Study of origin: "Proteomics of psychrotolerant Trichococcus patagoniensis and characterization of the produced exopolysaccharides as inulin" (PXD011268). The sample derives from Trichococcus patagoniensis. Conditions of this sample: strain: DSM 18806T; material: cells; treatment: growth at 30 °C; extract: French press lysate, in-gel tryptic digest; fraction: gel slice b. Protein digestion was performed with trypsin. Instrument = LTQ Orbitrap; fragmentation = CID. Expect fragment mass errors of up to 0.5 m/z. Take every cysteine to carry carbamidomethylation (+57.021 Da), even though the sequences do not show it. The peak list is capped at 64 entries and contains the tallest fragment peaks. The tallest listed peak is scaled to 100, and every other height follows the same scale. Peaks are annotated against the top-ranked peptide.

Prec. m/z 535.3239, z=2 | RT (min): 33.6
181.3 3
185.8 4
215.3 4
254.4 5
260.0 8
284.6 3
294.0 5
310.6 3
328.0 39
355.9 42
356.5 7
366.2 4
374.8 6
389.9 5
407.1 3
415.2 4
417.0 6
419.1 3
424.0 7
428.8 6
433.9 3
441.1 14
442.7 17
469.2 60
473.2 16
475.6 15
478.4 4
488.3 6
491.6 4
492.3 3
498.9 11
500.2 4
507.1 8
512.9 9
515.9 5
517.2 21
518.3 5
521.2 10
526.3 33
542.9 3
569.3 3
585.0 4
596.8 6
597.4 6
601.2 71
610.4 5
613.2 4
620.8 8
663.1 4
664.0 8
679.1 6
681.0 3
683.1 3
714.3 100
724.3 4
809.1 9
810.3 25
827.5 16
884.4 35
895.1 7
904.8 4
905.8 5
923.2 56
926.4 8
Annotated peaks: y2 +LK (260.0); y4 +NV (473.2); y5 +Q (601.2); y6 +I (714.3); y7 +L (827.5); y8 +G (884.4); y8++ (442.7); y10++ +GA (507.1); b6 (469.2); b9 +QNV (810.3); b10 +L (923.2); a6 (441.1); prec-H2O++ (526.3)
Rank 1: GGAGLIQNVLK (0.99)
Mods: none | Molecular formula: C47H84N14O14 | Monoisotopic mass: 1068.6291 Da | Precursor mass error: +3.8 ppm | Bond coverage: 8 of 10 | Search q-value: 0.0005 | Source protein: Gamma-glutamyl phosphate reductase (proA, A0A2T5IFT1) | Protein positions: 204-214